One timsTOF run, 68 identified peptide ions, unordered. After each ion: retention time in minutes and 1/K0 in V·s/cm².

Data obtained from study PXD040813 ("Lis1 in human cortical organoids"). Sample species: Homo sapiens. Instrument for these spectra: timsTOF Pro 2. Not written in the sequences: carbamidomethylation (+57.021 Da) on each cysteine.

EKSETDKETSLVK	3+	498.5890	8.1	0.783
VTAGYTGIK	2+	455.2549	17.0	0.783
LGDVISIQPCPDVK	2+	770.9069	51.9	0.991
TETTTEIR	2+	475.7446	8.1	0.782
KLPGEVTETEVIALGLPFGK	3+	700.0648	77.6	0.878
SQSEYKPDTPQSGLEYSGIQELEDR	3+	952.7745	52.8	0.951
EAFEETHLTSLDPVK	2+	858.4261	49.3	1.069
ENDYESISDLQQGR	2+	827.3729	39.2	1.012
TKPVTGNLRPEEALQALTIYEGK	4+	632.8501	63.3	0.900
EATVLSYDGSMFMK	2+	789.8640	61.0	0.986
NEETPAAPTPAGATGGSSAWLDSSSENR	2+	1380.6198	48.2	1.263
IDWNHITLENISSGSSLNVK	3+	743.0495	56.4	0.888
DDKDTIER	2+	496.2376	3.7	0.805
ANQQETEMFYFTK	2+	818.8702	50.3	1.026
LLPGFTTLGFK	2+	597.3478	67.9	0.885
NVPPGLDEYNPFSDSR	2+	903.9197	60.6	1.071
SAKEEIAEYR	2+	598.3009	12.7	0.900
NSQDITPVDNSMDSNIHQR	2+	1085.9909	29.6	1.134
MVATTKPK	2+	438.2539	3.6	0.786
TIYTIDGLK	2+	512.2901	43.1	0.819
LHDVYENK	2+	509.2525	7.1	0.815
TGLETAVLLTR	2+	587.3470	51.5	0.879
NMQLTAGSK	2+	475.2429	11.2	0.778
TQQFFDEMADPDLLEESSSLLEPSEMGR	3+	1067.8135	94.0	1.020
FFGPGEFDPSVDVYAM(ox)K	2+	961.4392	66.4	1.088
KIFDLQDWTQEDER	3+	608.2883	57.0	0.797
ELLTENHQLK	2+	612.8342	19.3	0.904
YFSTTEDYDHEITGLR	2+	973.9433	48.3	1.105
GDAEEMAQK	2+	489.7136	5.8	0.767
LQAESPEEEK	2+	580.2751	10.5	0.870
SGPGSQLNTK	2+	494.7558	7.1	0.797
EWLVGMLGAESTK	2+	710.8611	65.0	0.969
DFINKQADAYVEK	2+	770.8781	58.3	0.984
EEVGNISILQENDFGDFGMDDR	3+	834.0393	76.5	0.909
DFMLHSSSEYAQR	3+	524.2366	33.5	0.767
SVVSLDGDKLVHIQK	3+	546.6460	41.2	0.810
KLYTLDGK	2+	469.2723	14.7	0.801
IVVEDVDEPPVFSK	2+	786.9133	55.4	0.998
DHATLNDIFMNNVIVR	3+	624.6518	67.6	0.811
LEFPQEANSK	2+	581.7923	27.6	0.857
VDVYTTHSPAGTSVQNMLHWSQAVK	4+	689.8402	58.5	0.902
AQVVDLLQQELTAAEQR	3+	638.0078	75.4	0.852
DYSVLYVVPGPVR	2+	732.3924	73.3	0.950
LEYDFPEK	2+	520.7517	36.8	0.820
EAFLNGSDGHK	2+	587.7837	11.1	0.861
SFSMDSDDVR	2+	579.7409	28.2	0.872
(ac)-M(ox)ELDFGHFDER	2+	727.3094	54.9	0.984
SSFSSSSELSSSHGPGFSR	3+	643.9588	29.9	0.843
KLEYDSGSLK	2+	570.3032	16.0	0.876
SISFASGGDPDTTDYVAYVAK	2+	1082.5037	61.1	1.177
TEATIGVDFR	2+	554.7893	40.2	0.858
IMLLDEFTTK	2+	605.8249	64.8	0.888
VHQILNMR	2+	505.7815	18.2	0.830
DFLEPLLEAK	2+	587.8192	68.7	0.869
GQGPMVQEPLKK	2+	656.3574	17.8	0.920
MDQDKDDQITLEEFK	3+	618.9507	44.4	0.817
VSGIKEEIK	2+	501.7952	11.8	0.843
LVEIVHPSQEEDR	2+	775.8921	26.1	1.006
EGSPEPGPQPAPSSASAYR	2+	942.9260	25.9	1.052
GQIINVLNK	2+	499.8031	37.2	0.819
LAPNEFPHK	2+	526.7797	16.7	0.838
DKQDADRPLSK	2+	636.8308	3.0	0.860
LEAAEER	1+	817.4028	3.7	0.945
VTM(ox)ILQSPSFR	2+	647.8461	44.4	0.904
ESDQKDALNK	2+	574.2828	0.1	0.835
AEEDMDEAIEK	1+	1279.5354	23.3	1.531
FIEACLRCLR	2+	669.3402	58.9	0.926
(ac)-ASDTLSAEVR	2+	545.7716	27.2	0.806